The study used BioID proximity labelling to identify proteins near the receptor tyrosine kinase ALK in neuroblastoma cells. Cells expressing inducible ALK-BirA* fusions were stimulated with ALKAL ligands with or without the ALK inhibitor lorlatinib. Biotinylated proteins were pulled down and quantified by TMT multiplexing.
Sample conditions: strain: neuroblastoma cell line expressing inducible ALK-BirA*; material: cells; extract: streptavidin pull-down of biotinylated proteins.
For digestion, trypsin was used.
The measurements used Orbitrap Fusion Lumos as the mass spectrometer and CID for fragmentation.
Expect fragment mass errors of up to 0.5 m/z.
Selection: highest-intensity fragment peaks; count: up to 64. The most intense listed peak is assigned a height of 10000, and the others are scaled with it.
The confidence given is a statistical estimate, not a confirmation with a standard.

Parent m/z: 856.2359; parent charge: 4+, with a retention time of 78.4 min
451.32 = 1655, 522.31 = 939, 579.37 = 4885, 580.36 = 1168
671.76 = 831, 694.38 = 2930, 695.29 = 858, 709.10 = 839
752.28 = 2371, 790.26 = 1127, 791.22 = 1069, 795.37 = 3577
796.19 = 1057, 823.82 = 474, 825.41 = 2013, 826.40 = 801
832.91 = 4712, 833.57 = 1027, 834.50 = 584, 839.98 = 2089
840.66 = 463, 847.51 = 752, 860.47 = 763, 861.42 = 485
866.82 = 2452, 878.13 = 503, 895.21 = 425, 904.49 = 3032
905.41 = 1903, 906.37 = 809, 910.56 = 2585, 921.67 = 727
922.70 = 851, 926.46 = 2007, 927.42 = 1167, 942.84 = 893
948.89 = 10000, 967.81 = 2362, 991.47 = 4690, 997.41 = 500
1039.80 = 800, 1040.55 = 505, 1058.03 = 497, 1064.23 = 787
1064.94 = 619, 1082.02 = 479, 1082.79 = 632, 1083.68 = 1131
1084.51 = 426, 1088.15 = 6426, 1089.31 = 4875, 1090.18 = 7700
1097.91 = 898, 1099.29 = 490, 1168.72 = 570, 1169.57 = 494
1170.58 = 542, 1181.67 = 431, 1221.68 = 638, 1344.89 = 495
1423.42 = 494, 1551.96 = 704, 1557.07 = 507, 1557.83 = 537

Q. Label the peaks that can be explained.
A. 451.32 y1 +K[TMTpro]; 522.31 y2 +A; 579.37 y3 +G; 694.38 y4 +D; 825.41 y5 +M; 926.46 y6 +T; 1168.72 y8 +EL; 839.98 y14^3; 671.76 b9^3; 709.10 b10^3 +L; 752.28 b11^3 +E; 795.37 b12^3 +E; 832.91 b13^3 +L; 866.82 b14^3 +T; 948.89 b16^3 +MD; 967.81 b17^3 +G; 991.47 b18^3 +A; 1551.96 a8; 790.26 b4 or b8^2; 580.36 y3 isotope; 695.29 y4 isotope; 826.40 y5 isotope; 927.42 y6 isotope; 1169.57 y8 isotope

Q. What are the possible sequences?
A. [TMTpro]-ELNEDK[TMTpro]LEK[TMTpro]LEELTMDGAK[TMTpro] [secure]

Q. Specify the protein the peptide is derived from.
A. Nucleolar protein 56 (NOP56, O00567), residues 222 to 240.

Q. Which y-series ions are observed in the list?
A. y1, y2, y3, y4, y5, y6, y8 and y14.